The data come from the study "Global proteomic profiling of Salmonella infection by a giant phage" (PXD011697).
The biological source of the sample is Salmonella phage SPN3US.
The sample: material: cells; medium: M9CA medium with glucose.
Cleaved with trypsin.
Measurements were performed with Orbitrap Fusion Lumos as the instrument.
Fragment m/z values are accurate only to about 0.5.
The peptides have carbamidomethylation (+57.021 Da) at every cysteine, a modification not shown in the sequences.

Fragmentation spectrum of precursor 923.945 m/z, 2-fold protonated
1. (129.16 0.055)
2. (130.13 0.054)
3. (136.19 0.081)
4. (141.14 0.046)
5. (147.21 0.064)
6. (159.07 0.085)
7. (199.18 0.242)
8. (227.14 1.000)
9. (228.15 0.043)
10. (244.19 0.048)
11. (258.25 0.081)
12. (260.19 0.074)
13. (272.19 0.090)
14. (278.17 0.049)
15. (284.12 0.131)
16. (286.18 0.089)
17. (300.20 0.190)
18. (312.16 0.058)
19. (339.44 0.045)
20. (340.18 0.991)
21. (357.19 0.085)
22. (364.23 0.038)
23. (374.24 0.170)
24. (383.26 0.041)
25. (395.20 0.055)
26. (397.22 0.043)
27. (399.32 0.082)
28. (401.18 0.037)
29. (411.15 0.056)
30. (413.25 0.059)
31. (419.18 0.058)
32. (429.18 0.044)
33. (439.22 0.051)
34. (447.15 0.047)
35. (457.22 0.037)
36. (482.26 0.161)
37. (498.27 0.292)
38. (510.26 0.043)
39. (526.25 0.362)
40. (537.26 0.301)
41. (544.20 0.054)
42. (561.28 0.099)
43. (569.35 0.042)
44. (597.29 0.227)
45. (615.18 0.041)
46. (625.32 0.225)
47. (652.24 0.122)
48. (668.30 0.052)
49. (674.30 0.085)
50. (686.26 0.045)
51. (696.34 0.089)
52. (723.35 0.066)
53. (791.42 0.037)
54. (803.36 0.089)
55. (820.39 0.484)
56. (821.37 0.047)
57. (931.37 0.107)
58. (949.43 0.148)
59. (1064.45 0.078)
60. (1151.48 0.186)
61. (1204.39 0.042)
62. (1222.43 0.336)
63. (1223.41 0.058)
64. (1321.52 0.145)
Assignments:
ion	m/z
y1	147.21
y2	260.19
y3	374.24
y4	537.26
y5	652.24
y6	723.35
y7	820.39
y8	949.43
y9	1064.45
y10	1151.48
y11	1222.43
y12	1321.52
b2	227.14
b3	340.18
b4	526.25
b5	625.32
b6	696.34
y1-H2O	129.16
y3-NH3	357.19
y7-NH3	803.36
y8-H2O	931.37
a2	199.18
a3	312.16
a4	498.27
a5	597.29
a6	668.30
imm. Y	136.19
imm. W	159.07
y7 iso1	821.37
y11 iso1	1223.41
Top candidate: PELWVASDEPADYNLK - very strong
Formula: C84H123N19O28; Monoisotopic mass: 1845.8785 Da; Explained intensity: 75%; Protein: Virion structural protein (SPN3US_0141, G5DEN4); Position in protein: 230-245; Organism: Salmonella phage; Specificity: one end was not made by the enzyme; Residues whose order the peaks leave open: P1-E2